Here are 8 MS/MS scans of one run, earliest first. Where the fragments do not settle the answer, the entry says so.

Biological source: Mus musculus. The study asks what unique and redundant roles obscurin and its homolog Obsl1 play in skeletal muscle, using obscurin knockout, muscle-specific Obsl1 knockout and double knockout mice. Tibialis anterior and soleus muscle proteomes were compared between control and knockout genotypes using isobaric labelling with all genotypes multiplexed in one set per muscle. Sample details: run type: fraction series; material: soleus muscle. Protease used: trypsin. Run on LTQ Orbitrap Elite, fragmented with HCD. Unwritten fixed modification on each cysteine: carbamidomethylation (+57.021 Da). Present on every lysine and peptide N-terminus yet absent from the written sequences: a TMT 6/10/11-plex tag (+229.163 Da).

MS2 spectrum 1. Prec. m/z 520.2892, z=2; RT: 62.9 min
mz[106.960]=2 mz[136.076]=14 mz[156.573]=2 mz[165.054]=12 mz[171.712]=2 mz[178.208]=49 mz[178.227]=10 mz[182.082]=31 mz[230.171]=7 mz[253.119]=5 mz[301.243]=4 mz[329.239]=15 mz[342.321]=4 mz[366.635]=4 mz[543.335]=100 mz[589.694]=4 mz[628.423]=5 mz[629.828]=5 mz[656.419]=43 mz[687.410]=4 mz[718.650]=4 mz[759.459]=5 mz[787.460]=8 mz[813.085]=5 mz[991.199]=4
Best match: VVDLMAY - confident
Modified residues: only the fixed ones; Precursor mass error: +1.5 ppm; Backbone bonds with an ion: 5 of 6; Measured neutral mass: 1038.564 Da; Specificity: one end was not made by the enzyme
Explained peaks: 182.082 is y1, 253.119 is y2, 329.239 is b1, 543.335 is b3, 656.419 is b4, 787.460 is b5, 301.243 is a1, 628.423 is a4, 136.076 is imm Y, 230.171 is cleaved tag

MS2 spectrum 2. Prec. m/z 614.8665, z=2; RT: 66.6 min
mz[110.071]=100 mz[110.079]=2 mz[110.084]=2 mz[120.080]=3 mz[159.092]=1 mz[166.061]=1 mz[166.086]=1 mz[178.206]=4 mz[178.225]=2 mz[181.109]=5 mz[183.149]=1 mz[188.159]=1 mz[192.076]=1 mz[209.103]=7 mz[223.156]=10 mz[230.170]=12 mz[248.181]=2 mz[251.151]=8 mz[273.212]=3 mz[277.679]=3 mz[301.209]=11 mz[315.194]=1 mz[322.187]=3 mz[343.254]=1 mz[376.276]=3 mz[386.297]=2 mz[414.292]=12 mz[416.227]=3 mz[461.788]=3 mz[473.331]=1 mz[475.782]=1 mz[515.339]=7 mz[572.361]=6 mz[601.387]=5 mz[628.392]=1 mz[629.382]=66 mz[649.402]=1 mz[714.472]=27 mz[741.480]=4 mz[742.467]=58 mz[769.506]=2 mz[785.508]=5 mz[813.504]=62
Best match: ALTGGIAHLF - confident
Modified residues: only the fixed ones; Precursor mass error: +0.5 ppm; Backbone bonds with an ion: 9 of 9; Measured neutral mass: 1227.718 Da; Specificity: one end was not made by the enzyme
Explained peaks: 166.086 is y1, 416.227 is y3, 301.209 is b1, 414.292 is b2, 515.339 is b3, 572.361 is b4, 629.382 is b5, 742.467 is b6, 813.504 is b7, 475.782 is b8++, 273.212 is a1, 386.297 is a2, 601.387 is a5, 714.472 is a6, 785.508 is a7, 181.109 is int. AH-CO, 209.103 is int. AH, 223.156 is int. HL-CO, 251.151 is int. HL, 322.187 is int. IAH, 110.071 is imm H, 120.080 is imm F, 230.170 is cleaved tag

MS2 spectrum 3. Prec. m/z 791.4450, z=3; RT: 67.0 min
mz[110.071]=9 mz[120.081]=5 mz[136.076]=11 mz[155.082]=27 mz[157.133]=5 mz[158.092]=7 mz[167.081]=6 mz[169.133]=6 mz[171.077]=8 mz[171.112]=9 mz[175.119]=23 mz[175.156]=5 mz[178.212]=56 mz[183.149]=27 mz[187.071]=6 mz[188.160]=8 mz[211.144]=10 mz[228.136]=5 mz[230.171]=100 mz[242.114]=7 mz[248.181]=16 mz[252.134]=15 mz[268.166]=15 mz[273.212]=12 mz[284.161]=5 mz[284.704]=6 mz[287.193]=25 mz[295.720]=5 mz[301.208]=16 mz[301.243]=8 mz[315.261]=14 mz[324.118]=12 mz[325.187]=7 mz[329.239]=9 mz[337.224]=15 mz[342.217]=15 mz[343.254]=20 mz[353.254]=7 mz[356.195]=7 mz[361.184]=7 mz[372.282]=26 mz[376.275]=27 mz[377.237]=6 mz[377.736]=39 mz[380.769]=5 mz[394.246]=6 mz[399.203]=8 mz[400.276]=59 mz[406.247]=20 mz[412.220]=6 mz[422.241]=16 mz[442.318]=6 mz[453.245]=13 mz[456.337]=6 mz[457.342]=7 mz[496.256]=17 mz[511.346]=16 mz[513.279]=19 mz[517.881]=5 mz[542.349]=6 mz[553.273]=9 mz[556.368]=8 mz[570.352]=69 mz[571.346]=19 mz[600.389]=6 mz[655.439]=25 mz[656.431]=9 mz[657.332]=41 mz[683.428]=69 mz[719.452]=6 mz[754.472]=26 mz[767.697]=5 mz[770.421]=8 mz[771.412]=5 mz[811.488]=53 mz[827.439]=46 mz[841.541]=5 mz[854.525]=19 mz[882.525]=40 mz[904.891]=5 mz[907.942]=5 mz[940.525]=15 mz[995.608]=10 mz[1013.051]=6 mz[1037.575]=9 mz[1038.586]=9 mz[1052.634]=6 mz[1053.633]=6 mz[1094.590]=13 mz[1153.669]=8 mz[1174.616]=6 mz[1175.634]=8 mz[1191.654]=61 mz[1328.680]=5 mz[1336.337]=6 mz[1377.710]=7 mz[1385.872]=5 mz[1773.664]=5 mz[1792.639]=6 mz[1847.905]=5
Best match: GLP(ox)GIAGALGEPGPLGISGPP(ox)GAR - likely
Measured neutral mass: 2371.313 Da
Explained peaks: 175.119 is y1, 513.279 is y5, 657.332 is y7, 770.421 is y8, 827.439 is y9, 940.525 is y10, 1037.575 is y11, 1094.590 is y12, 1191.654 is y13, 1377.710 is y15, 287.193 is b1, 400.276 is b2, 570.352 is b4, 683.428 is b5, 754.472 is b6, 811.488 is b7, 882.525 is b8, 995.608 is b9, 1052.634 is b10, 158.092 is y1-NH3, 399.203 is y4-NH3, 496.256 is y5-NH3, 553.273 is y6-NH3, 1174.616 is y13-NH3, 372.282 is a2, 542.349 is a4, 655.439 is a5, 854.525 is a8, 155.082 is int. PG, 171.077 is int. P(ox)G, 171.112 is int. GI, 183.149 is int. PL-CO, 187.071 is int. GE, 211.144 is int. PL, 242.114 is int. SGP, 252.134 is int. PGP, 268.166 is int. GPL, 284.161 is int. LP(ox)G, 325.187 is int. GPLG, 412.220 is int. P(ox)GIAG, 422.241 is int. PGPLG, 230.171 is cleaved tag, 1038.586 is y11 isotope, 1053.633 is b10 isotope

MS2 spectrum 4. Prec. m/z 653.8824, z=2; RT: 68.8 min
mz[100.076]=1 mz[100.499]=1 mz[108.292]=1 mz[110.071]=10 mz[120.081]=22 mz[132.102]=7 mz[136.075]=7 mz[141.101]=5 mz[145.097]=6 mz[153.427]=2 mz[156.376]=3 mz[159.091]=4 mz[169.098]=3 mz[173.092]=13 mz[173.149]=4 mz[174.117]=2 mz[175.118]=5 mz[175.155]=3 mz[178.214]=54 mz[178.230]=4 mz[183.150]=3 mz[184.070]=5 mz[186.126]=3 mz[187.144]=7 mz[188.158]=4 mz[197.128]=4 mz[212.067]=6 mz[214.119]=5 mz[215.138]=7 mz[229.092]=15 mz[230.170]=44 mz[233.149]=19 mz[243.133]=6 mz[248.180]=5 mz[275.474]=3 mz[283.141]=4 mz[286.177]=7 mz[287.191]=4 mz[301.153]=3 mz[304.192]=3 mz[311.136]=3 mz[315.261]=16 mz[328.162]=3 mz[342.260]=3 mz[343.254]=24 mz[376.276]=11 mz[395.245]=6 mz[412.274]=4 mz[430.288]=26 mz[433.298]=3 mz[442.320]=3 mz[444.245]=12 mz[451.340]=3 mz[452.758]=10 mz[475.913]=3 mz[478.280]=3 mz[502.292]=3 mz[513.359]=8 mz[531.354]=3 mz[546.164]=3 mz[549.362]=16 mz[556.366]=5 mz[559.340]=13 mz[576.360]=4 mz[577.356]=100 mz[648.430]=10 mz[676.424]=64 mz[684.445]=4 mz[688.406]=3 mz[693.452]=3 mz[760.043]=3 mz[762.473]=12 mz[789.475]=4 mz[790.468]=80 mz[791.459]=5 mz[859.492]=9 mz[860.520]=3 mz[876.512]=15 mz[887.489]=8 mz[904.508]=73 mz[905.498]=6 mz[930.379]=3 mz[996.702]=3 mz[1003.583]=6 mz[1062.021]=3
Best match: ISFVNNVATL - confident
Modified residues: only the fixed ones; Precursor mass error: +0.5 ppm; Backbone bonds with an ion: 9 of 9; Measured neutral mass: 1305.750 Da; Specificity: one end was not made by the enzyme
Explained peaks: 132.102 is y1, 233.149 is y2, 304.192 is y3, 343.254 is b1, 430.288 is b2, 577.356 is b3, 676.424 is b4, 790.468 is b5, 904.508 is b6, 1003.583 is b7, 215.138 is y2-H2O, 286.177 is y3-H2O, 412.274 is b2-H2O, 559.340 is b3-H2O, 887.489 is b6-NH3, 315.261 is a1, 549.362 is a3, 648.430 is a4, 762.473 is a5, 876.512 is a6, 145.097 is int. AT-CO, 173.092 is int. AT, 186.126 is int. VN-CO, 214.119 is int. VN, 229.092 is int. NN, 328.162 is int. VNN, 120.081 is imm F, 230.170 is cleaved tag

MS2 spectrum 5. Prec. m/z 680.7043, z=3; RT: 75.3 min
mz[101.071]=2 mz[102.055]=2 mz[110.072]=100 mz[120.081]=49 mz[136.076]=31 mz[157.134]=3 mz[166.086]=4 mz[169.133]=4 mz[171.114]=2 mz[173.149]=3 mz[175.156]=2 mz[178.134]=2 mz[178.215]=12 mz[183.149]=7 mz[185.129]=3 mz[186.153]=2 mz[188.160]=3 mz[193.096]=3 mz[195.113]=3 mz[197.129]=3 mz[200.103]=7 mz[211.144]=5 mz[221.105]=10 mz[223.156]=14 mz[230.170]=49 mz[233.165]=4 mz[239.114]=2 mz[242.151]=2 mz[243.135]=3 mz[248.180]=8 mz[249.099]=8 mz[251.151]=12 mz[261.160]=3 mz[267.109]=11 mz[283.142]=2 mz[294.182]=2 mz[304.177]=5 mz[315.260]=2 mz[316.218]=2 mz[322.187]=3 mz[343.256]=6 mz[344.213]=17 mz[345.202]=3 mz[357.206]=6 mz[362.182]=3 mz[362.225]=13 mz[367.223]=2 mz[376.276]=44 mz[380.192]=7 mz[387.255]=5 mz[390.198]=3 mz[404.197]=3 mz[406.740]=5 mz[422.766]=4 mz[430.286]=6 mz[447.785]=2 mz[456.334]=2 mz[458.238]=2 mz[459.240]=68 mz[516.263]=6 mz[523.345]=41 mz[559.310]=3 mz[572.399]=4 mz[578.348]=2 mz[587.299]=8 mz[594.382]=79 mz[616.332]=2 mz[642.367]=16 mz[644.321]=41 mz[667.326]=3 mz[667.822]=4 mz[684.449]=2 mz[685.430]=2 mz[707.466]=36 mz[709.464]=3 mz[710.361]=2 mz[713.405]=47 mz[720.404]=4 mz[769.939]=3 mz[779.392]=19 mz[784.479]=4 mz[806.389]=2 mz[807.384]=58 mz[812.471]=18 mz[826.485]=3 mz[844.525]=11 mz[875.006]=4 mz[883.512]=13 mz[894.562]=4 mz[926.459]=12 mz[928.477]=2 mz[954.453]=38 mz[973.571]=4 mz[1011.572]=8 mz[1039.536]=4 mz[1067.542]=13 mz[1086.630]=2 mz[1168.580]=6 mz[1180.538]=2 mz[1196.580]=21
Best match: NN(deam)GAGYFLEHLAFK - confident
Modified residues: deamidation on N2; Precursor mass error: +1.4 ppm; Backbone bonds with an ion: 13 of 13; Measured neutral mass: 2039.091 Da
Explained peaks: 376.276 is y1, 523.345 is y2, 594.382 is y3, 707.466 is y4, 844.525 is y5, 422.766 is y5++, 973.571 is y6, 344.213 is b1, 459.240 is b2, 516.263 is b3, 587.299 is b4, 644.321 is b5, 807.384 is b6, 954.453 is b7, 1067.542 is b8, 1196.580 is b9, 667.326 is b10++, 316.218 is a1, 779.392 is a6, 926.459 is a7, 1039.536 is a8, 1168.580 is a9, 157.134 is int. LA-CO, 185.129 is int. LA, 223.156 is int. HL-CO, 233.165 is int. FL-CO, 239.114 is int. EH-CO, 243.135 is int. LE, 249.099 is int. EH-H2O, 251.151 is int. HL, 261.160 is int. FL, 267.109 is int. EH, 322.187 is int. HLA, 362.182 is int. LEH-H2O, 380.192 is int. LEH, 102.055 is imm E, 110.072 is imm H, 120.081 is imm F, 136.076 is imm Y, 230.170 is cleaved tag, 667.822 is b10++ isotope

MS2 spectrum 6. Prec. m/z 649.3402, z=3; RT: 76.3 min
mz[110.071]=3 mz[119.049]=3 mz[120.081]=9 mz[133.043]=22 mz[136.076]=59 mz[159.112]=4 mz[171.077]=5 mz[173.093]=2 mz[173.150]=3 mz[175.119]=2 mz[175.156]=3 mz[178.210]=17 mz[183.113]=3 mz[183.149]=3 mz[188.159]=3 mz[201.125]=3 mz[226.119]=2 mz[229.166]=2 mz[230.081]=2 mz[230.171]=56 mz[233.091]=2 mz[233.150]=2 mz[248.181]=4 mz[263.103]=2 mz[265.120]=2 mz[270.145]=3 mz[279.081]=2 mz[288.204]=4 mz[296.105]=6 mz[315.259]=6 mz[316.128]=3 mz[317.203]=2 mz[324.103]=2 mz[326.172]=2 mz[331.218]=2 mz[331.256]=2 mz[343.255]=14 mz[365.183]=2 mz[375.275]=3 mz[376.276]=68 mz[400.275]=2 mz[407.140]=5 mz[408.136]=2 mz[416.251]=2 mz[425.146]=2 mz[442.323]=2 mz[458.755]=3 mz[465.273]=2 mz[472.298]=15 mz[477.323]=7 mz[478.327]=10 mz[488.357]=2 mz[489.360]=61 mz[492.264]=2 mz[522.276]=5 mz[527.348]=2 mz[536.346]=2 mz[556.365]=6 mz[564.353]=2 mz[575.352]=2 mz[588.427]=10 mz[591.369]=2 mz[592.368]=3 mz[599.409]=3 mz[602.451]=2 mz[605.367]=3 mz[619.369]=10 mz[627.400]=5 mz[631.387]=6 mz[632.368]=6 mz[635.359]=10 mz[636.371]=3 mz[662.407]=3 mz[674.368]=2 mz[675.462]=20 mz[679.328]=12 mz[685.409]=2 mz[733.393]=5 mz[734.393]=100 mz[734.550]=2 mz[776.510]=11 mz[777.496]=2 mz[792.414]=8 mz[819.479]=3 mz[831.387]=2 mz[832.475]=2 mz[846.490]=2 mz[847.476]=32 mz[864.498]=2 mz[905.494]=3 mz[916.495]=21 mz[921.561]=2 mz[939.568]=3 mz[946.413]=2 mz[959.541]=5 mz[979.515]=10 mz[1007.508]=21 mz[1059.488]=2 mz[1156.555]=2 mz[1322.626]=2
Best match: LVNAYPLDMSQYFR - likely
Measured neutral mass: 1944.999 Da
Explained peaks: 175.119 is y1, 831.387 is y6, 946.413 is y7, 1059.488 is y8, 1156.555 is y9, 343.255 is b1, 442.323 is b2, 556.365 is b3, 627.400 is b4, 315.259 is a1, 599.409 is a4, 120.081 is imm F, 136.076 is imm Y, 230.171 is cleaved tag

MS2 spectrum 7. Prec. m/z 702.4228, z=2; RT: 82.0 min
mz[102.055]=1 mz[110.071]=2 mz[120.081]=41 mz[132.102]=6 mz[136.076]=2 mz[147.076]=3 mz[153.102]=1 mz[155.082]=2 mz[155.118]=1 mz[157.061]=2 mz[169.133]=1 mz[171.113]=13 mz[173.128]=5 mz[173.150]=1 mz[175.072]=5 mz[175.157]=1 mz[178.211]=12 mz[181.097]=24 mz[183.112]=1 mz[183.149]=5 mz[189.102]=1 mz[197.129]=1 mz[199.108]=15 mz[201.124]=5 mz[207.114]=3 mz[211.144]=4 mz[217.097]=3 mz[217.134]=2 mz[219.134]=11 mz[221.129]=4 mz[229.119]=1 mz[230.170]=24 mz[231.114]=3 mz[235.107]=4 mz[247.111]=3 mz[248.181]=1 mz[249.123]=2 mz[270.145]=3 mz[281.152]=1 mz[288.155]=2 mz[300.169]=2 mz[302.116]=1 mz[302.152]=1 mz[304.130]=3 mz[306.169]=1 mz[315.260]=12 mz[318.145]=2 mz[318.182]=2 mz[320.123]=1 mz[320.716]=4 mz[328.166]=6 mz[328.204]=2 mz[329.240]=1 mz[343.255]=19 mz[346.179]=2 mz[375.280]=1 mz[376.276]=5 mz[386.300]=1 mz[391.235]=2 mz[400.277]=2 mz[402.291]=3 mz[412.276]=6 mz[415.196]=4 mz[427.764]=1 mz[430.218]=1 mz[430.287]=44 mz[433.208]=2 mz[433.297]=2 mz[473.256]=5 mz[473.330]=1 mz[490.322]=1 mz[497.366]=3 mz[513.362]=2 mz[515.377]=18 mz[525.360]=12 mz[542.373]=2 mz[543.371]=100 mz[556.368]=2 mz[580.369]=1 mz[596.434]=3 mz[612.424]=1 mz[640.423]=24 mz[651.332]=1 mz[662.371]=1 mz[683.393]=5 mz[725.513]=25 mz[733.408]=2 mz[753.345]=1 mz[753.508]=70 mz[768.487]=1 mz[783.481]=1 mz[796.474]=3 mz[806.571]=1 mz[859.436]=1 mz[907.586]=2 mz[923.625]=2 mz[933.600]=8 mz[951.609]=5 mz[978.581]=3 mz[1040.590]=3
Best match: ISLPLPTFSSL - confident
Modified residues: only the fixed ones; Precursor mass error: +2.6 ppm; Backbone bonds with an ion: 9 of 10; Measured neutral mass: 1402.831 Da; Specificity: one end was not made by the enzyme
Explained peaks: 132.102 is y1, 219.134 is y2, 306.169 is y3, 651.332 is y6, 343.255 is b1, 430.287 is b2, 543.371 is b3, 640.423 is b4, 753.508 is b5, 951.609 is b7, 201.124 is y2-H2O, 288.155 is y3-H2O, 412.276 is b2-H2O, 525.360 is b3-H2O, 933.600 is b7-H2O, 315.260 is a1, 402.291 is a2, 515.377 is a3, 725.513 is a5, 147.076 is int. SS-CO, 157.061 is int. SS-H2O, 171.113 is int. PT-CO, 175.072 is int. SS, 181.097 is int. PT-H2O, 183.149 is int. LP-CO, 199.108 is int. PT, 207.114 is int. FS-CO, 211.144 is int. LP, 217.097 is int. FS-H2O, 221.129 is int. TF-CO, 231.114 is int. TF-H2O, 235.107 is int. FS, 249.123 is int. TF, 328.166 is int. PTF-H2O, 346.179 is int. PTF, 433.208 is int. PTFS, 120.081 is imm F, 230.170 is cleaved tag

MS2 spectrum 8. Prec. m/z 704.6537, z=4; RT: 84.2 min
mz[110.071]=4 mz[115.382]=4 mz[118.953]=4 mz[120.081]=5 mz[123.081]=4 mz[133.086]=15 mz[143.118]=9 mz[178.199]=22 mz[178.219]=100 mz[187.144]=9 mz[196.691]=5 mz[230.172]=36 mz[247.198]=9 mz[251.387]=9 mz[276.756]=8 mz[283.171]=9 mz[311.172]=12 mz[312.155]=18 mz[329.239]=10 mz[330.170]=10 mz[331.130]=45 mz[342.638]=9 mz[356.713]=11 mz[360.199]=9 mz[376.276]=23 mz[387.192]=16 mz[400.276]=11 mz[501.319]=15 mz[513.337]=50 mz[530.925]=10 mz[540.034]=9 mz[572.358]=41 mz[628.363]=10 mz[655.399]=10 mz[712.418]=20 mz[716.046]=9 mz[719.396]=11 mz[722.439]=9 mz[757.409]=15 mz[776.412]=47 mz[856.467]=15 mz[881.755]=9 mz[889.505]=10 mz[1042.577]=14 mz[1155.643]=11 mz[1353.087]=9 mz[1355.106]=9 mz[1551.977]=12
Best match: AVTAM(ox)GILNTIDTLLSVVEDHK with an M+1 precursor - probable
Modified residues: oxidation on M5; Backbone bonds with an ion: 13 of 21; Measured neutral mass: 2814.586 Da (M+1 peak)
Explained peaks: 376.276 is y1, 513.337 is y2, 628.363 is y3, 757.409 is y4, 856.467 is y5, 1042.577 is y7, 1155.643 is y8, 400.276 is b2, 501.319 is b3, 572.358 is b4, 719.396 is b5, 776.412 is b6, 889.505 is b7, 655.399 is b5-CH4SO, 712.418 is b6-CH4SO, 110.071 is imm H, 230.172 is cleaved tag